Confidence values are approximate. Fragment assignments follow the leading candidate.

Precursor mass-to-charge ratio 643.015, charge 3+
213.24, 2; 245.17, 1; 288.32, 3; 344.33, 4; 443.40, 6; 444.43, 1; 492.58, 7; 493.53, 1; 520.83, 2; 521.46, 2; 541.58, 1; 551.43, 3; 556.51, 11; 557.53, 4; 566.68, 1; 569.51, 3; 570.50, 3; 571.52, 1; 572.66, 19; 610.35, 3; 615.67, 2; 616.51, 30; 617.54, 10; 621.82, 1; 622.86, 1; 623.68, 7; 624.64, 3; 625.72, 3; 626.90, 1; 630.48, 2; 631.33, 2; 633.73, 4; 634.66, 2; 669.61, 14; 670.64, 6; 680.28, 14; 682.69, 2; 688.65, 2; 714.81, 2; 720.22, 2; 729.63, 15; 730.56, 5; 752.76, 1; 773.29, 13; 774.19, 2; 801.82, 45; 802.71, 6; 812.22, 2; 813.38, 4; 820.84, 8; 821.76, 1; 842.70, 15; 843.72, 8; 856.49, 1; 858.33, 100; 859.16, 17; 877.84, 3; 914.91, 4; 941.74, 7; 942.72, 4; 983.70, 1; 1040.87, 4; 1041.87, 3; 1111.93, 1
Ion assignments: 213.24 (b2); 288.32 (y2); 551.43 (b5-H2O); 556.51 (b10 2+); 569.51 (b5); 572.66 (y15 3+); 680.28 (y12 2+); 773.29 (y13 2+); 801.82 (y14 2+); 820.84 (b15 2+); 858.33 (y15 2+)
Best hit: VLLGWINEADKPTSDIR - 0.99
Elemental formula: C86H139N23O27 | Explained intensity: 48% | Bonds covered: 6 of 16 | Order taken from the database: V1-L2, I6-D10, K11-D15, I16-R17

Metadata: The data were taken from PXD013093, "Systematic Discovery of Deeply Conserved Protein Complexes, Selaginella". Source species: Selaginella moellendorffii. The sample: run type: fraction series; material: green tissue; extract: native protein extract, size exclusion chromatography; fraction: SEC fraction 23. Cleaved with trypsin. Instrument: Orbitrap Fusion Lumos. Fragments were measured at unit resolution, so match them within 0.5 m/z.